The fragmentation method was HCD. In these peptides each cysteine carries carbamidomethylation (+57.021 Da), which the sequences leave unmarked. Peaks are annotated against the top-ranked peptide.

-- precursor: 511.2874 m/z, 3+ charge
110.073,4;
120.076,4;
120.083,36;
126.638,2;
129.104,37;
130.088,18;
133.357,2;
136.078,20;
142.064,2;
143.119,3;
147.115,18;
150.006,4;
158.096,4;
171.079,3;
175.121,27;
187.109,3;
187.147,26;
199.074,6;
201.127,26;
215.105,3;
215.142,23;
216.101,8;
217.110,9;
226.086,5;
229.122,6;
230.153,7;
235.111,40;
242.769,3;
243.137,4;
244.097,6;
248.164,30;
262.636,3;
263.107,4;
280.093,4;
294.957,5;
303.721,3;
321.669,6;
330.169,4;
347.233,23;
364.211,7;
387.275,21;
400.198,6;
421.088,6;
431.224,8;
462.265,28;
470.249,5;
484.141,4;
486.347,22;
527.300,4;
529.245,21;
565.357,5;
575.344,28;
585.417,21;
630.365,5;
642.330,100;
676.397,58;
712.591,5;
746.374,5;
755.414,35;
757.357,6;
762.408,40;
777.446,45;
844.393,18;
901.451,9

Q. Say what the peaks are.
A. 129.10 -> y1-H2O+, 130.09 -> y1-NH3+, 147.12 -> y1+, 187.11 -> internal-DV-CO, 201.13 -> internal-VT, 215.11 -> internal-DV, 215.14 -> a2+, 216.10 -> internal-QD-CO, 229.12 -> internal-DL, 230.15 -> y2-H2O+, 243.14 -> b2+, 244.10 -> internal-QD, 248.16 -> y2+, 321.67 -> b5++, 330.17 -> internal-DLT, 347.23 -> y3+, 400.20 -> internal-RQD, 462.27 -> y4+, 527.30 -> b4+, 575.34 -> y5+, 642.33 -> b5+, 676.40 -> y6+, 755.41 -> b6+, 777.45 -> y7+

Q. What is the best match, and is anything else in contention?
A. [Acetyl]-LSRQDLTTLDVTK (confidence 0.99)

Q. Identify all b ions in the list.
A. b2, b4, b5 and b6.

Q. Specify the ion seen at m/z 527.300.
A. mz=527.300; ion=b4+; description=the first 4 residues (LSRQ), charge 1+